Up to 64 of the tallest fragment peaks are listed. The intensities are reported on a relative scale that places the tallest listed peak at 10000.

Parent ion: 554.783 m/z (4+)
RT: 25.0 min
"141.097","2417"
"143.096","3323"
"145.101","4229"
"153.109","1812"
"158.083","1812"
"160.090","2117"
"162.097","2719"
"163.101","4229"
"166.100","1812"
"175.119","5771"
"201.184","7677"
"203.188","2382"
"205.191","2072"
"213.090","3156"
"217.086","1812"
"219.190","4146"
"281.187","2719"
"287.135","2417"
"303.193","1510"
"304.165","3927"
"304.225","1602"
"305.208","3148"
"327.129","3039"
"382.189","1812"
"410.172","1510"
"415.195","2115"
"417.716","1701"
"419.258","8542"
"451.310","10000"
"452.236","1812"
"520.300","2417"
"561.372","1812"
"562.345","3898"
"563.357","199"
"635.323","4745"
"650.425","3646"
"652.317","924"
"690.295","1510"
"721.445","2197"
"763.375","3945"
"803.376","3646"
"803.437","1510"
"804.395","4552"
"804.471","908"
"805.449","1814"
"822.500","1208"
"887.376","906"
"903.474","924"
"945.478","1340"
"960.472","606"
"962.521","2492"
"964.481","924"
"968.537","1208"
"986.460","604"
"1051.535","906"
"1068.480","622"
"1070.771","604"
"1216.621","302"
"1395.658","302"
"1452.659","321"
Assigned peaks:
| m/z | ion |
|---|---|
| 451.310 | y1+ +K(+304.21) |
| 650.425 | y3+ +AQ |
| 721.445 | y4+ +A |
| 822.500 | y5+ +T |
| 419.258 | b1+ +(+304.21)-N |
| 520.300 | b2+ +T |
| 635.323 | b3+ +D |
| 763.375 | b4+ +Q |
| 1068.480 | b7+ +ASM(+15.99) |
| 562.345 | y2-NH3+ |
| 804.471 | y5-H2O+ |
| 287.135 | internal QAS |
| 327.129 | internal PDN |
| 305.208 | whole tag |
Proposed sequence: (+304.21)-NTDQASM(+15.99)PDNTAAQK(+304.21)
Confidence: 99%
Chemical formula: C76[13C]14H150N26[15N]2O34S
Bonds covered: 9 of 14
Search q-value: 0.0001
Order taken from the database: A5-M7, P8-N10, A13-Q14

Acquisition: Sample origin: Homo sapiens. Recorded for this sample: strain: Calu-3; material: cells. Cleaved with trypsin. Spectra were acquired on TripleTOF 5600.